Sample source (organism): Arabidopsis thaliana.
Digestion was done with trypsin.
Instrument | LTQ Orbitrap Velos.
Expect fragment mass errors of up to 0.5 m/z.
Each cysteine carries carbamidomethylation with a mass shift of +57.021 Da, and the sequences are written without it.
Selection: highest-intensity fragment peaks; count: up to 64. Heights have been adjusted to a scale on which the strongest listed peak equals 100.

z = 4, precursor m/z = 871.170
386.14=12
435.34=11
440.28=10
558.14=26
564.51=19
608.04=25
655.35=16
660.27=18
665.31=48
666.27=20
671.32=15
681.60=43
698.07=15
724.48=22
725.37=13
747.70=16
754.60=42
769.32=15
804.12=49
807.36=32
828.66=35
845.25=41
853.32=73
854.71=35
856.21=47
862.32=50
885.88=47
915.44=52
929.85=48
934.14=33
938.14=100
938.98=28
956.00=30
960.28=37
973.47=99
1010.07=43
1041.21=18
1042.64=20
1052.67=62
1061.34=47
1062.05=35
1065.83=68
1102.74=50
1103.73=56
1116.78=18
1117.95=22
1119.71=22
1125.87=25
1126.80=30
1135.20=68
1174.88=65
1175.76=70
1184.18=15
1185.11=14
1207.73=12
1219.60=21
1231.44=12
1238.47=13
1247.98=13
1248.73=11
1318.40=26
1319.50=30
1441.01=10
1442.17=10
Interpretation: HYAVAIGCEIVFFVPDREEDFASYTEFLR selected as M+1 - 99%
Formula: C161H230N38O47S
Calculated mass: 3479.6496 Da
Share of listed intensity explained: 36%
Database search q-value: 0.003
Order taken from the database: H1-I6, G7-I10, V11-F12, P15-E18, E19-D20, F27-R29
Fragment ions: [(435.34, "y3"), (564.51, "y4"), (665.31, "y5"), (828.66, "y6"), (915.44, "y7"), (938.14, "y15²⁺"), (1061.34, "y17²⁺"), (1184.18, "y19²⁺"), (655.35, "b6"), (754.60, "b13²⁺"), (804.12, "b14²⁺"), (1052.67, "b18²⁺"), (1174.88, "b20²⁺"), (1247.98, "b21²⁺"), (856.21, "b22³⁺"), (1318.40, "b23-H2O²⁺"), (973.47, "b25³⁺ or a9"), (666.27, "y5+i")]